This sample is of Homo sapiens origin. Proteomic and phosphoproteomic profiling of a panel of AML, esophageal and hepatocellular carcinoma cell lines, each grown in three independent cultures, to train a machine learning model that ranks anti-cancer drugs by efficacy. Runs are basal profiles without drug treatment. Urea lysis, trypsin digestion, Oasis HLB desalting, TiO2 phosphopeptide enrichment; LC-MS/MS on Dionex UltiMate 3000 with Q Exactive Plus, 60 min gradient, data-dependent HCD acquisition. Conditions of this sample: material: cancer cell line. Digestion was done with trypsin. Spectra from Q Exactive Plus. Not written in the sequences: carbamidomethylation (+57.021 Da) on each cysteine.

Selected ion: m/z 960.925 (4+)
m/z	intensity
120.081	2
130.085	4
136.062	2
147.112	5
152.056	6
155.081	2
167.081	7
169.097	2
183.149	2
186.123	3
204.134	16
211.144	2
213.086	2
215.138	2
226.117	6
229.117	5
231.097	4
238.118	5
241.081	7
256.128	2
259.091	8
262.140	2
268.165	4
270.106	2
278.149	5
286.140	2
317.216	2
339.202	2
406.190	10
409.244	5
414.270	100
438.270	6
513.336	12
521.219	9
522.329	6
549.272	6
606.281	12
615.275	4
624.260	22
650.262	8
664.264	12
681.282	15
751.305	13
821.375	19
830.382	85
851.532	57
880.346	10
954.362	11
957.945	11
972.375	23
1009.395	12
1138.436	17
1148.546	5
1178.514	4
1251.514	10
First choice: EGES(+79.97)PAAGPPPQELVEEEPSAPPTLLEEETEDGSDK 90%
Modified residues: phosphorylation on S4; Elemental formula: C159H247N38O70P; Calculated mass: 3839.6674 Da; Bond coverage: 12 of 35; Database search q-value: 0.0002; From protein: Proline-, glutamic acid- and leucine-rich protein 1 (PELP1, Q8IZL8); Measured neutral mass: 3839.671 Da; Order not shown by the fragments: E1-E18, P19-A21, P22-L25, G33-S34
Fragment ions: y(1)-NH3 130.09 | y(1) 147.11 | int. GP 155.08 | int. PA 169.10 | int. ET-H2O 213.09 | int. TL 215.14 | int. PQ 226.12 | int. VE 229.12 | int. ET 231.10 | int. PSA-H2O 238.12 | int. EE-H2O 241.08 | int. PSA 256.13 | int. EE 259.09 | y(2) 262.14 | y(4) 406.19 | int. PPTL 409.24 | y(5) 521.22 | int. PPTLL 522.33 | b(7)-H3PO4 624.26 | y(6) 650.26 | b(8)-H3PO4 681.28 | y(7) 751.31 | y(15)-H2O²⁺ 821.38 | y(15)²⁺ 830.38 | y(8) 880.35 | y(18)²⁺ 957.95 | y(9) 1009.40 | y(10) 1138.44 | y(11) 1251.51